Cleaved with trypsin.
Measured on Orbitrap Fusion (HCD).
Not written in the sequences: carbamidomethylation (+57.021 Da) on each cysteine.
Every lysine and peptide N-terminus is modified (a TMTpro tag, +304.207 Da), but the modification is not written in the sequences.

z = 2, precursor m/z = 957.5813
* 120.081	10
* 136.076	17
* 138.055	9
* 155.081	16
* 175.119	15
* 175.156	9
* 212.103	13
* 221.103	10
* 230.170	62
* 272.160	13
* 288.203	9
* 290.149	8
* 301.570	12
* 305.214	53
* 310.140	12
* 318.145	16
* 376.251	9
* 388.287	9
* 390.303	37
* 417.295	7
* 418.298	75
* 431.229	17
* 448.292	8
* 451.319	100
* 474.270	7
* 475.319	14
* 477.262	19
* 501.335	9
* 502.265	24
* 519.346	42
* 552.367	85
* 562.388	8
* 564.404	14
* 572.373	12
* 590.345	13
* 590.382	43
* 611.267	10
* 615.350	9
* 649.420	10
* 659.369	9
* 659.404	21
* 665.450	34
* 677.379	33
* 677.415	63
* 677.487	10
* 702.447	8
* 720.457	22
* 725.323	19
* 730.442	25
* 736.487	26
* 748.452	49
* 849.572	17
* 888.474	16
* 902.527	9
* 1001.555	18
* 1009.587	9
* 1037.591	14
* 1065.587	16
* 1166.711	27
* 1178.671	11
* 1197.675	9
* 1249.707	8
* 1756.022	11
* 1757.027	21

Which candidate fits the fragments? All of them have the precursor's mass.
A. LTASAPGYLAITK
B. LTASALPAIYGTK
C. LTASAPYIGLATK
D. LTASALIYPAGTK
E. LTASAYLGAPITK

(A)

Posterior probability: 99%
Peak assignments:
* 136.076 = Y immonium
* 155.081 = int(PG)
* 305.214 = tag ion
* 318.145 = int(PGY)
* 390.303 = a1
* 418.298 = b1
* 431.229 = int(PGYL)
* 451.319 = y1
* 501.335 = b2-H2O
* 502.265 = int(PGYLA)
* 519.346 = b2
* 552.367 = y2
* 562.388 = a3
* 572.373 = b3-H2O
* 590.382 = b3
* 615.350 = int(PGYLAI)
* 649.420 = a4
* 659.404 = b4-H2O
* 665.450 = y3
* 677.415 = b4
* 720.457 = a5
* 730.442 = b5-H2O
* 736.487 = y4
* 748.452 = b5
* 849.572 = y5
* 902.527 = b7
* 1037.591 = a8
* 1065.587 = b8
* 1166.711 = y8
* 1178.671 = b9
* 1249.707 = b10